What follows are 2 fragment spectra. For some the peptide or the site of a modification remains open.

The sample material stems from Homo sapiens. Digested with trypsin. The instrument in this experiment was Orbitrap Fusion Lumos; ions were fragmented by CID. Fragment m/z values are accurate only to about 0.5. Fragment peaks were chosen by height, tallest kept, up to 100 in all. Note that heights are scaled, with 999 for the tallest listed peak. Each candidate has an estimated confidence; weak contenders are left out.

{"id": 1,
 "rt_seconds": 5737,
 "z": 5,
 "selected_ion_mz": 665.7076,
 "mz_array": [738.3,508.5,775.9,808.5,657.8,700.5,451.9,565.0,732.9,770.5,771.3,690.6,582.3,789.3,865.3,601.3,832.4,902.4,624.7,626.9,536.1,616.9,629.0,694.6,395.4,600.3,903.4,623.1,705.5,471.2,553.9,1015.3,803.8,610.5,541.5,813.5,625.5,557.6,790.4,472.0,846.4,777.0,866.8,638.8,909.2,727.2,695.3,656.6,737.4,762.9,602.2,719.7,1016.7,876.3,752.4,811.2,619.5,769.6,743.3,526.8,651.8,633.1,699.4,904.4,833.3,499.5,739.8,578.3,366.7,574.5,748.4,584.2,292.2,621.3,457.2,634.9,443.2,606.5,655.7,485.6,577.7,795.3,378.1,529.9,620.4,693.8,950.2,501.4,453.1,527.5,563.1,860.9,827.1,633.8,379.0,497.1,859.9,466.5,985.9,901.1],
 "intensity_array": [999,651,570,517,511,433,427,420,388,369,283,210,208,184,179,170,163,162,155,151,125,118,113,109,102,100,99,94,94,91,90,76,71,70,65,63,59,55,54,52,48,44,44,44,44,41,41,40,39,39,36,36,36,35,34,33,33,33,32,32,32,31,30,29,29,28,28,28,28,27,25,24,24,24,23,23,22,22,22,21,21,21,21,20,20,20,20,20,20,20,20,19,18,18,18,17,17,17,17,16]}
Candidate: (tmt)-VQSGMGLILQGYES(ph)GS(ph)EEEGEIHEK(tmt) - 70%; or (tmt)-VQSGMGLILQGY(ph)ESGS(ph)EEEGEIHEK(tmt) - 25%
Fragment assignments for the first candidate: 395.4 -> b6++, 457.2 -> b2, 471.2 -> y6++, 600.3 -> y8++, 601.3 -> b4, 602.2 -> b4 M+1, 616.9 -> y13+++, 629.0 -> b10++, 657.8 -> y15-H3PO4+++ or b11++, 700.5 -> y16-H3PO4+++, 732.9 -> y16+++, 770.5 -> y17+++, 771.3 -> b6-H2O, 775.9 -> y18-H3PO4+++, 789.3 -> b6, 790.4 -> b6 M+1, 808.5 -> y18+++, 865.3 -> y20+++, 902.4 -> b7, 903.4 -> b7 M+1

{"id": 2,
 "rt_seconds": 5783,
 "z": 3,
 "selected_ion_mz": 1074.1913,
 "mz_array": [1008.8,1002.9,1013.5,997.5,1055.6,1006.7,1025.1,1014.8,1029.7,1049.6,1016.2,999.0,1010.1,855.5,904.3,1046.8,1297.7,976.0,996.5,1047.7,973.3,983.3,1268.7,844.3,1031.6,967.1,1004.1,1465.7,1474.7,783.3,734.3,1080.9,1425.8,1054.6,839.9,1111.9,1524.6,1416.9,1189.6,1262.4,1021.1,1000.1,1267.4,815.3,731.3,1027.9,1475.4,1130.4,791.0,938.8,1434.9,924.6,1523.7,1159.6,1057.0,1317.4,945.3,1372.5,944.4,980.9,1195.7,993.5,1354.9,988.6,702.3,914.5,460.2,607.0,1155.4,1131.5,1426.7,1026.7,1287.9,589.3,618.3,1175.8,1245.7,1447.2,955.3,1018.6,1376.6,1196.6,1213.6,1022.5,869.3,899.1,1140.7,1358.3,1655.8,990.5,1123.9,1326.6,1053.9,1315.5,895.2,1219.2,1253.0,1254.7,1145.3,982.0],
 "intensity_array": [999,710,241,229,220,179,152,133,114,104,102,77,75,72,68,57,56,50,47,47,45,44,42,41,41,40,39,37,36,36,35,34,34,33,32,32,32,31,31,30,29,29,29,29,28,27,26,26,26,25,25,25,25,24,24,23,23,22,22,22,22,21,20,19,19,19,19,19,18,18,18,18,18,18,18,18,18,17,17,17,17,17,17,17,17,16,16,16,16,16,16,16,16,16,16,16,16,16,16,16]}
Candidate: (tmt)-TEELIES(ph)PK(tmt)LESS(ph)EGEIIQTVDR - 80%; or (tmt)-TEELIES(ph)PK(tmt)LES(ph)SEGEIIQTVDR - 20%
Fragment assignments for the first candidate: 731.3 -> y6, 791.0 -> b10-H3PO4++, 815.3 -> b5, 855.5 -> b11-H3PO4++, 1006.7 -> y16-H3PO4++, 1013.5 -> b7-H3PO4 or y9-NH3, 1031.6 -> b13++, 1055.6 -> y16++, 1159.6 -> y10, 1317.4 -> b19-H3PO4++, 1416.9 -> b20++, 1474.7 -> b22-H3PO4++, 1523.7 -> b22++